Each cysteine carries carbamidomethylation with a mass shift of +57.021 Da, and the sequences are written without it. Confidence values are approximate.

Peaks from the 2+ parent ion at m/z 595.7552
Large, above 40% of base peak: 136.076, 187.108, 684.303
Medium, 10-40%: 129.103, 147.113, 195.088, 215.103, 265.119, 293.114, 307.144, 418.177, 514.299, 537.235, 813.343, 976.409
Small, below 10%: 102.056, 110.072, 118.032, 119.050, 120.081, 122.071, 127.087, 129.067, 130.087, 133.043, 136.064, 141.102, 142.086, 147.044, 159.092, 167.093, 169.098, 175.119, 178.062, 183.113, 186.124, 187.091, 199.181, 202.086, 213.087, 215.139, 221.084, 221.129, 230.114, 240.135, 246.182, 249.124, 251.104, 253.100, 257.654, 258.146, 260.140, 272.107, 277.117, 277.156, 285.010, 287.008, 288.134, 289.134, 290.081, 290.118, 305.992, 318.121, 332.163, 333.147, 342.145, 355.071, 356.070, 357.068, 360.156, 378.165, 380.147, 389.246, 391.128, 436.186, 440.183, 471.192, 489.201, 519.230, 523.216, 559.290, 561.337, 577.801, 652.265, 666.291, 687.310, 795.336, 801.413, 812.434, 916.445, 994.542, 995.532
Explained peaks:
y1: 147.113
y2: 307.144
y3: 436.186
y4: 537.235
y5: 684.303
y6: 813.343
y7: 976.409
b2: 215.103
b3: 378.165
y1-H2O: 129.103
y1-NH3: 130.087
y2-H2O: 289.134
y2-NH3: 290.118
y3-H2O: 418.177
y5-H2O: 666.291
y6-H2O: 795.336
b3-H2O: 360.156
b4-H2O: 489.201
a2: 187.108
FT-CO internal: 221.129
FT internal: 249.124
YE-CO internal: 265.119
EF internal: 277.117
EC internal: 290.081
YE internal: 293.114
TEC internal: 391.128
YEF internal: 440.183
immonium E: 102.056
immonium F: 120.081
immonium C(cam): 133.043
immonium Y: 136.076
Ranked matches:
- DVYEFTECK (confidence 0.99)
Mods: only the fixed ones | Theoretical neutral mass: 1189.4961 Da | Error: -0.2 ppm | Intensity explained: 73% | Cleavages seen: 7 of 8 | From protein: Spore-coat protein, manganese catalase (cotCB, Q189E4) | Organism: Clostridioides difficile | Neutral mass: 1189.496 Da | Peptide ends: one end was not made by the enzyme | Order taken from the database: D1-V2

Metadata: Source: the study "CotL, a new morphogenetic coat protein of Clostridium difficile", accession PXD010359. Sample species: Clostridioides difficile 630. Recorded for this sample: strain: 630; material: spores; extract: total spore proteins, urea 8 M. Enzymatic digestion was performed using trypsin. Fragment spectra were generated by HCD and measured on Q Exactive HF.